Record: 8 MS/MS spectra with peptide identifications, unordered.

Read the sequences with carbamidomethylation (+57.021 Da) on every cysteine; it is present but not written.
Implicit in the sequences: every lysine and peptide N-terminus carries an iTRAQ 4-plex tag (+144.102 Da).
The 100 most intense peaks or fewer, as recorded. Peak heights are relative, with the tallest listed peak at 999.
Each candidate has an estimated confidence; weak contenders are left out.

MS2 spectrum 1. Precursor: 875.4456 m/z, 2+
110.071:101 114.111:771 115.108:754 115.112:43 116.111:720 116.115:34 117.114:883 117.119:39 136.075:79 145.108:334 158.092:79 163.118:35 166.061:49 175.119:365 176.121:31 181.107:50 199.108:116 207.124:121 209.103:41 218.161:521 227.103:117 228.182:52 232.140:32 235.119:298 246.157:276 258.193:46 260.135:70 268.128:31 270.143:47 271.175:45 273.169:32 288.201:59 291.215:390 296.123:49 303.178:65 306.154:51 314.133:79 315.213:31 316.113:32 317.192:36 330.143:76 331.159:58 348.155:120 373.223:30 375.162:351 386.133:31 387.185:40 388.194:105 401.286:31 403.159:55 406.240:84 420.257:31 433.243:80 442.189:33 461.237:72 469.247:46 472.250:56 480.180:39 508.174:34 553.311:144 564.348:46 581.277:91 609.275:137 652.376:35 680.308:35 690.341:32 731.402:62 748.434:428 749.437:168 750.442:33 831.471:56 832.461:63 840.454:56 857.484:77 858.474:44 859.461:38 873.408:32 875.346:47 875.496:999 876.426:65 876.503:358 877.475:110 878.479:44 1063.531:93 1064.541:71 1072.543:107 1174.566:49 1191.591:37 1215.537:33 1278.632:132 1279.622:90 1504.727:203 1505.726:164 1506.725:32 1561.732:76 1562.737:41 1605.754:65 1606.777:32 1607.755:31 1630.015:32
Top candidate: TPESQGEEPSYILR, confident
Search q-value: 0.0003
Peaks accounted for:
* 114.111 = reporter
* 115.108 = reporter
* 115.112 = reporter
* 116.111 = reporter
* 116.115 = reporter
* 117.114 = reporter
* 117.119 = reporter
* 136.075 = imm Y
* 145.108 = tag ion
* 158.092 = y1-NH3
* 175.119 = y1
* 176.121 = y1 isotope
* 218.161 = a1
* 246.157 = b1
* 271.175 = y2-NH3
* 288.201 = y2
* 296.123 = int PES-H2O
* 314.133 = int PES
* 315.213 = a2
* 316.113 = int GEE
* 330.143 = int PSY-H2O
* 348.155 = int PSY
* 401.286 = y3
* 442.189 = int PESQ
* 461.237 = int PSYI
* 472.250 = b3
* 564.348 = y4
* 731.402 = y6-NH3
* 748.434 = y6
* 749.437 = y6 isotope
* 750.442 = y6 2nd isotope
* 859.461 = y7-H2O
* 873.408 = b7
* 877.475 = y7
* 878.479 = y7 isotope
* 1063.531 = y9
* 1064.541 = y9 isotope
* 1174.566 = y10-NH3
* 1191.591 = y10
* 1278.632 = y11
* 1504.727 = y13
* 1505.726 = y13 isotope
* 1506.725 = y13 2nd isotope

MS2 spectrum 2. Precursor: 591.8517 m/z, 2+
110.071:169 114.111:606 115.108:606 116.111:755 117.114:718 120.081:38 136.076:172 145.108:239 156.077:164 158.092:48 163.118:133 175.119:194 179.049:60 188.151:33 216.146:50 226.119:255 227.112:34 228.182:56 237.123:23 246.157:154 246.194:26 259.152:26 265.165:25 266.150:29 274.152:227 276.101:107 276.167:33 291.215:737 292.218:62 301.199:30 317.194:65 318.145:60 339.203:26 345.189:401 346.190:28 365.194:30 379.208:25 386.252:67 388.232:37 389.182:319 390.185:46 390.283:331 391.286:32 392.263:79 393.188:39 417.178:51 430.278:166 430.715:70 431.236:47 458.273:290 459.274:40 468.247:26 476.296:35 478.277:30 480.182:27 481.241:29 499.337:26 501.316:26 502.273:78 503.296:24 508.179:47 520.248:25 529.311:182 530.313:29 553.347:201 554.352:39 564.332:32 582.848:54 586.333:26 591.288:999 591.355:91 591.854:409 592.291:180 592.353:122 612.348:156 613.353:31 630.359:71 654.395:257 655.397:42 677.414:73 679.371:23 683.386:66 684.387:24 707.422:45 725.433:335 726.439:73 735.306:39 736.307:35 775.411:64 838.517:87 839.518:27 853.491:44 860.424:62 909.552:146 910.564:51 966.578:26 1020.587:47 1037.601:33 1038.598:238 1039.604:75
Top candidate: EAIATYVK, confident
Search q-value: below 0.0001
Peaks accounted for:
* 114.111 = reporter
* 115.108 = reporter
* 116.111 = reporter
* 117.114 = reporter
* 136.076 = imm Y
* 145.108 = tag ion
* 246.157 = a1
* 274.152 = b1
* 291.215 = y1
* 292.218 = y1 isotope
* 317.194 = a2
* 345.189 = b2
* 346.190 = b2 isotope
* 390.283 = y2
* 391.286 = y2 isotope
* 430.278 = a3
* 458.273 = b3
* 459.274 = b3 isotope
* 501.316 = a4
* 529.311 = b4
* 530.313 = b4 isotope
* 553.347 = y3
* 554.352 = y3 isotope
* 582.848 = p-H2O++
* 591.854 = p++
* 592.353 = p++ isotope
* 612.348 = b5-H2O
* 613.353 = b5-H2O isotope
* 630.359 = b5
* 654.395 = y4
* 655.397 = y4 isotope
* 707.422 = y5-H2O
* 725.433 = y5
* 726.439 = y5 isotope
* 775.411 = b6-H2O
* 838.517 = y6
* 839.518 = y6 isotope
* 909.552 = y7

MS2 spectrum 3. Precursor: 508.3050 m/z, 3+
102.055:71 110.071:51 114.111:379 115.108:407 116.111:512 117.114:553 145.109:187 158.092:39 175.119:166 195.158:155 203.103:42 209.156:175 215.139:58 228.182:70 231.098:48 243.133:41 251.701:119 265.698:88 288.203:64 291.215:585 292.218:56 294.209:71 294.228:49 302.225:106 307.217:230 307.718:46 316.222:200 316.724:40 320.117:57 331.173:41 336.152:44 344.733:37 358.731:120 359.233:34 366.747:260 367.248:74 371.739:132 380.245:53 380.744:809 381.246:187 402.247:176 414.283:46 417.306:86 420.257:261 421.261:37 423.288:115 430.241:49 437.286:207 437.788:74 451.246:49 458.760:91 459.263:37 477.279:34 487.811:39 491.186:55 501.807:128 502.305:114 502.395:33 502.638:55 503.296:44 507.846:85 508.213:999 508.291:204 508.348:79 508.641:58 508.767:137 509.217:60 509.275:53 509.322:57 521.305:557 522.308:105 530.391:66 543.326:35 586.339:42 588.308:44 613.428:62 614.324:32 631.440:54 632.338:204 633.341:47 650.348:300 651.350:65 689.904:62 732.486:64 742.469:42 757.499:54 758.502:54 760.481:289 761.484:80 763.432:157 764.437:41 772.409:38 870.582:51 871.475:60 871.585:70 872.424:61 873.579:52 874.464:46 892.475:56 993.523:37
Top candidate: KITELETEK, confident
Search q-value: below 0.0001
Peaks accounted for:
* 102.055 = imm E
* 114.111 = reporter
* 115.108 = reporter
* 116.111 = reporter
* 117.114 = reporter
* 145.109 = tag ion
* 203.103 = int TE-CO
* 209.156 = b1++
* 215.139 = int IT
* 231.098 = int TE
* 243.133 = int EL
* 265.698 = b2++
* 291.215 = y1
* 292.218 = y1 isotope
* 307.217 = b3-H2O++
* 307.718 = b3-H2O++ isotope
* 316.222 = b3++
* 316.724 = b3++ isotope
* 371.739 = b4-H2O++
* 380.744 = b4++
* 381.246 = b4++ isotope
* 402.247 = y2-H2O
* 417.306 = b1
* 420.257 = y2
* 421.261 = y2 isotope
* 437.286 = b5++
* 437.788 = b5++ isotope
* 501.807 = b6++
* 502.305 = b6++ isotope
* 502.395 = a2
* 503.296 = y3-H2O
* 521.305 = y3
* 522.308 = y3 isotope
* 530.391 = b2
* 543.326 = b7-H2O++
* 613.428 = b3-H2O
* 631.440 = b3
* 632.338 = y4-H2O
* 633.341 = y4-H2O isotope
* 650.348 = y4
* 651.350 = y4 isotope
* 732.486 = a4
* 742.469 = b4-H2O
* 760.481 = b4
* 761.484 = b4 isotope
* 763.432 = y5
* 764.437 = y5 isotope
* 874.464 = y6-H2O
* 892.475 = y6
* 993.523 = y7

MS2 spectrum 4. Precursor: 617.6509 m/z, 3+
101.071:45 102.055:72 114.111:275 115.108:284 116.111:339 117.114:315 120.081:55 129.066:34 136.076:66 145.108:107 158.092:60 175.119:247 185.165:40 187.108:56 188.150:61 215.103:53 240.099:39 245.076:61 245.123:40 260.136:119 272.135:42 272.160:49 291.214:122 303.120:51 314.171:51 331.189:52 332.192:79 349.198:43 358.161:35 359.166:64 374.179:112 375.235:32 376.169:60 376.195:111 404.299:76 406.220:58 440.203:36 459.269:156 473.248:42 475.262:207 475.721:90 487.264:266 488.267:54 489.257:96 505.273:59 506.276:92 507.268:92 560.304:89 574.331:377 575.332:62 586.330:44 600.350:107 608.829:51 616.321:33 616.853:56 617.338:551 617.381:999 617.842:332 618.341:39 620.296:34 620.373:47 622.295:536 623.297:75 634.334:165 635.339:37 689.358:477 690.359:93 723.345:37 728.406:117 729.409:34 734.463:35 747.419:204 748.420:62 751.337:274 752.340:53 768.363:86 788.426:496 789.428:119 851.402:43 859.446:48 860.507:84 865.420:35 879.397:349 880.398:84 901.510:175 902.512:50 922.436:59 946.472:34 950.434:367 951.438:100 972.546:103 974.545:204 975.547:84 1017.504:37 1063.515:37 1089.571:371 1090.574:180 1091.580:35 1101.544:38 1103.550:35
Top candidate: GFGTDEQAIVDVVSNR, confident
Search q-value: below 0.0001
Peaks accounted for:
* 101.071 = imm Q
* 102.055 = imm E
* 114.111 = reporter
* 115.108 = reporter
* 116.111 = reporter
* 117.114 = reporter
* 120.081 = imm F
* 145.108 = tag ion
* 158.092 = y1-NH3
* 175.119 = y1
* 187.108 = int VS
* 215.103 = int VD
* 245.076 = int DE
* 272.135 = y2-NH3
* 314.171 = int VDV
* 331.189 = b2-H2O
* 349.198 = b2
* 359.166 = y3-NH3
* 376.195 = y3
* 406.220 = b3
* 475.262 = y4
* 489.257 = b4-H2O
* 507.268 = b4
* 574.331 = y5
* 575.332 = y5 isotope
* 622.295 = b5
* 623.297 = b5 isotope
* 689.358 = y6
* 690.359 = y6 isotope
* 723.345 = a6
* 751.337 = b6
* 752.340 = b6 isotope
* 788.426 = y7
* 789.428 = y7 isotope
* 851.402 = a7
* 879.397 = b7
* 880.398 = b7 isotope
* 901.510 = y8
* 902.512 = y8 isotope
* 922.436 = a8
* 950.434 = b8
* 951.438 = b8 isotope
* 972.546 = y9
* 1063.515 = b9

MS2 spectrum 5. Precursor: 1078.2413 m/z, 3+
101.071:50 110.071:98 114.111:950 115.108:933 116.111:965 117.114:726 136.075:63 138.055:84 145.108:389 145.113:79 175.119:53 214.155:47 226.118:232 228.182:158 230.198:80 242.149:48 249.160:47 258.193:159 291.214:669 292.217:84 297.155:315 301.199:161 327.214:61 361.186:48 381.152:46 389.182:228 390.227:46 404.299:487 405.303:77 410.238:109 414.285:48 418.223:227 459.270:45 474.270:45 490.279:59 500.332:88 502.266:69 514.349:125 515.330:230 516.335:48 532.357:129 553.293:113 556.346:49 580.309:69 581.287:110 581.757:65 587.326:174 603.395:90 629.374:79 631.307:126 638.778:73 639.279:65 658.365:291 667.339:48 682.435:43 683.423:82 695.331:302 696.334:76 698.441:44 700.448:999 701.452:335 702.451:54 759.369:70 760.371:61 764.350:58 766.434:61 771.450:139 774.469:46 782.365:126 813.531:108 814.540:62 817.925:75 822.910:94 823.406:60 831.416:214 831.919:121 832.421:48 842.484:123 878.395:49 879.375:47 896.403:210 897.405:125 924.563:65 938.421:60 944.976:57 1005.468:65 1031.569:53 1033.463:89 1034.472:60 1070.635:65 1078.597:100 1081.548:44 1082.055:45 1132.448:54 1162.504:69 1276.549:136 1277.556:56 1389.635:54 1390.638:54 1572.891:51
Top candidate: LCYNSNHENLKPQYLEQLPAQLK, confident
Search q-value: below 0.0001
Peaks accounted for:
* 101.071 = imm Q
* 110.071 = imm H
* 114.111 = reporter
* 115.108 = reporter
* 116.111 = reporter
* 117.114 = reporter
* 136.075 = imm Y
* 145.108 = tag ion
* 214.155 = int QL-CO
* 226.118 = int PQ
* 230.198 = a1
* 242.149 = int QL
* 258.193 = b1
* 291.214 = y1
* 292.217 = y1 isotope
* 297.155 = int PAQ
* 381.152 = int NHE
* 389.182 = int PQY
* 390.227 = a2
* 404.299 = y2
* 405.303 = y2 isotope
* 410.238 = int QLPA
* 418.223 = b2
* 500.332 = int NLK
* 502.266 = int PQYL
* 514.349 = y3-H2O
* 515.330 = y3-NH3
* 516.335 = y3-NH3 isotope
* 532.357 = y3
* 553.293 = a3
* 581.287 = b3
* 581.757 = b8++
* 603.395 = y4
* 629.374 = int ENLK
* 631.307 = int PQYLE
* 638.778 = b9++
* 639.279 = b9++ isotope
* 667.339 = a4
* 683.423 = y5-NH3
* 695.331 = b4
* 696.334 = b4 isotope
* 700.448 = y5
* 701.452 = y5 isotope
* 702.451 = y5 2nd isotope
* 759.369 = int PQYLEQ
* 760.371 = int PQYLEQ isotope
* 764.350 = b5-H2O
* 782.365 = b5
* 813.531 = y6
* 814.540 = y6 isotope
* 822.910 = b11-NH3++
* 823.406 = b11-NH3++ isotope
* 831.416 = b11++
* 831.919 = b11++ isotope
* 832.421 = b11++ 2nd isotope
* 878.395 = b6-H2O
* 879.375 = b6-NH3
* 896.403 = b6
* 897.405 = b6 isotope
* 924.563 = y7-NH3
* 1005.468 = a7
* 1033.463 = b7
* 1034.472 = b7 isotope
* 1070.635 = y8
* 1162.504 = b8
* 1276.549 = b9
* 1277.556 = b9 isotope
* 1389.635 = b10
* 1390.638 = b10 isotope

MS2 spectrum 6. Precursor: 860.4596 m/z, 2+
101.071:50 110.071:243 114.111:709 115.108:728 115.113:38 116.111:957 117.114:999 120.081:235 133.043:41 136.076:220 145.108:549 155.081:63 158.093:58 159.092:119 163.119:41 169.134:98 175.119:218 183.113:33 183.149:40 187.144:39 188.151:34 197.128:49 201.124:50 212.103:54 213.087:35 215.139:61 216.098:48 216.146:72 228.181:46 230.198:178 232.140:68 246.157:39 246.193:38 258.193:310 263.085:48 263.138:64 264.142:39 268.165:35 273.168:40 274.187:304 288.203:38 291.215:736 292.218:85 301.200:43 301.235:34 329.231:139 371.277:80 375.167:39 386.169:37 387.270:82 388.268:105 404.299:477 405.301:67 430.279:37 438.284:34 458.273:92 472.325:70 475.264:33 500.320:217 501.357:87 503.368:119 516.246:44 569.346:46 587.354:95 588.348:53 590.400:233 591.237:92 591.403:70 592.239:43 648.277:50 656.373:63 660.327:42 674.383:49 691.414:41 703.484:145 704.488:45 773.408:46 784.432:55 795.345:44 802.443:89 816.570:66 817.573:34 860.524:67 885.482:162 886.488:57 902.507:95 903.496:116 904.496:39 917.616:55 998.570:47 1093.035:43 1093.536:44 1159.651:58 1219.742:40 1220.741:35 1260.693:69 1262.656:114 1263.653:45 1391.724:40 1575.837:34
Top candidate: LAEPNYLCLLDVR, confident
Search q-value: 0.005
Peaks accounted for:
* 114.111 = reporter
* 115.108 = reporter
* 115.113 = reporter
* 116.111 = reporter
* 117.114 = reporter
* 133.043 = imm C(cam)
* 136.076 = imm Y
* 145.108 = tag ion
* 158.093 = y1-NH3
* 175.119 = y1
* 230.198 = a1
* 258.193 = b1
* 274.187 = y2
* 301.235 = a2
* 329.231 = b2
* 375.167 = int PNY
* 430.279 = a3
* 458.273 = b3
* 648.277 = int PNYLC
* 1262.656 = y10
* 1263.653 = y10 isotope

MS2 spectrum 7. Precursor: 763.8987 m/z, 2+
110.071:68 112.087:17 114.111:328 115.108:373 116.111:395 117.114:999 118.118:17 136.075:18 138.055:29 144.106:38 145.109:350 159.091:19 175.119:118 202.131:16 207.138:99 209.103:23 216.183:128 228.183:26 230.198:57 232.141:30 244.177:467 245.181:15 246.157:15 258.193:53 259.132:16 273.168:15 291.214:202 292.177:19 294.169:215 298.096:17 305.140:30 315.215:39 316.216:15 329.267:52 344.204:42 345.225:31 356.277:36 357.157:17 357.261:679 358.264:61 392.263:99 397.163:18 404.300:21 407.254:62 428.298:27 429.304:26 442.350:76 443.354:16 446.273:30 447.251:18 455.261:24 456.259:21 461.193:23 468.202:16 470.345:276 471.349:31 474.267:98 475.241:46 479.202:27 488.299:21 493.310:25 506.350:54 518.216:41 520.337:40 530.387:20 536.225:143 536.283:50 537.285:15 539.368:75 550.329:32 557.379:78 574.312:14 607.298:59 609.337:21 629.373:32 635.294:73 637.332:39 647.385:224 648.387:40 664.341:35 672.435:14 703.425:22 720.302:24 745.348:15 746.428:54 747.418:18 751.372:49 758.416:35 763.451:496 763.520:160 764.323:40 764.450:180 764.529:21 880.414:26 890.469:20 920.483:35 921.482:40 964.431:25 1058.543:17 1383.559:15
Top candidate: LSEYNEPGTTK, confident
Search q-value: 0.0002
Peaks accounted for:
* 114.111 = reporter
* 115.108 = reporter
* 116.111 = reporter
* 117.114 = reporter
* 118.118 = reporter isotope
* 136.075 = imm Y
* 145.109 = tag ion
* 230.198 = a1
* 258.193 = b1
* 291.214 = y1
* 345.225 = b2
* 392.263 = y2
* 446.273 = a3
* 474.267 = b3
* 493.310 = y3
* 550.329 = y4
* 609.337 = a4
* 629.373 = y5-H2O
* 637.332 = b4
* 647.385 = y5
* 648.387 = y5 isotope
* 751.372 = b5
* 758.416 = y6-H2O
* 880.414 = b6
* 890.469 = y7

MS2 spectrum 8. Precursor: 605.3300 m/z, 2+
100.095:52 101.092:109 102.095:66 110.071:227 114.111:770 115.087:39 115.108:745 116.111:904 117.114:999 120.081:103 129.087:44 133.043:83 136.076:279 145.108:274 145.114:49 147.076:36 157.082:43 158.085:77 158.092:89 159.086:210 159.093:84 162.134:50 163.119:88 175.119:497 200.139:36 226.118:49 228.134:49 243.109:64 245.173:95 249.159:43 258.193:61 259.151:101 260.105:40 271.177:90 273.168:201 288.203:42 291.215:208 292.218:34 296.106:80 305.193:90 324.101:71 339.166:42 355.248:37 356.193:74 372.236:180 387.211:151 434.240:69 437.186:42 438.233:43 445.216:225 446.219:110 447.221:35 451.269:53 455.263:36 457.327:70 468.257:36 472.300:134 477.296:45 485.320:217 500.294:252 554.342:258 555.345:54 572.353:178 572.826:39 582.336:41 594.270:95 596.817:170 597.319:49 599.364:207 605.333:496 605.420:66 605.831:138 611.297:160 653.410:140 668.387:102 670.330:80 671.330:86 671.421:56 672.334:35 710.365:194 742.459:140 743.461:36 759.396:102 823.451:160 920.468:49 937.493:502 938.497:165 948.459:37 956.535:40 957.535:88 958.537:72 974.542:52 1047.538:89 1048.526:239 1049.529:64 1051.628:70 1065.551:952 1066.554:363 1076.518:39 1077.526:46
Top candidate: QNLVCYLR, confident
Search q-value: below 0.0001
Peaks accounted for:
* 114.111 = reporter
* 115.108 = reporter
* 116.111 = reporter
* 117.114 = reporter
* 133.043 = imm C(cam)
* 136.076 = imm Y
* 145.108 = tag ion
* 158.092 = y1-NH3
* 175.119 = y1
* 245.173 = a1
* 271.177 = y2-NH3
* 273.168 = b1
* 288.203 = y2
* 387.211 = b2
* 434.240 = y3-NH3
* 437.186 = int CYL
* 451.269 = y3
* 472.300 = a3
* 500.294 = b3
* 582.336 = b4-NH3
* 594.270 = y4-NH3
* 596.817 = p-NH3++
* 597.319 = p-NH3++ isotope
* 599.364 = b4
* 605.333 = p++
* 605.831 = p++ isotope
* 611.297 = y4
* 710.365 = y5
* 759.396 = b5
* 823.451 = y6
* 920.468 = y7-NH3
* 937.493 = y7
* 938.497 = y7 isotope

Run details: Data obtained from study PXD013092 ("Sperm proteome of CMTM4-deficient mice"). The sample was obtained from Mus musculus. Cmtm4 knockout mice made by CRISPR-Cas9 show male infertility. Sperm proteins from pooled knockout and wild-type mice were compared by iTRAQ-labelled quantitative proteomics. Sample conditions: material: sperm; itraq mix: Cmtm4 knockout and wild type. Digestion was done with trypsin. The mass spectrometer used for acquisition was Q Exactive.